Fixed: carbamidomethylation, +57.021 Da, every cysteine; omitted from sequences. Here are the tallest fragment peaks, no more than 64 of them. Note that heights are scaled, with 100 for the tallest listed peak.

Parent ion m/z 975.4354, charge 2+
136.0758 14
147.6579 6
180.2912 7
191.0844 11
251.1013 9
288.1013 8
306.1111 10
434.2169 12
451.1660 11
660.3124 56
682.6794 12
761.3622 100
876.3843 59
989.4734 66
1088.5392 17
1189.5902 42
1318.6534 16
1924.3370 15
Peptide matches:
1. SMSYYETVLDTPEMQR (near certain)
Mass error: +0.8 ppm
Intensity explained: 88%
Backbone bonds with an ion: 8 of 15
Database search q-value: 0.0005
Neutral mass: 1948.856 Da
Order not fixed by the main ion series: S1-S3, Y4-E6, P12-E13, M14-R16
Fragment matches: 136.08 is imm Y; 191.08 is a2; 251.10 is int. SY; 288.10 is b3-H2O; 306.11 is b3; 434.22 is y3; 451.17 is b4-H2O; 660.31 is y5; 761.36 is y6; 876.38 is y7; 989.47 is y8; 1088.54 is y9; 1189.59 is y10

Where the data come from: Derived from Mus musculus. The sample: material: soleus muscle fiber sarcoplasm, laser-microdissected; extract: tryptic digest. The protease here was trypsin. Analysis was carried out on Q Exactive.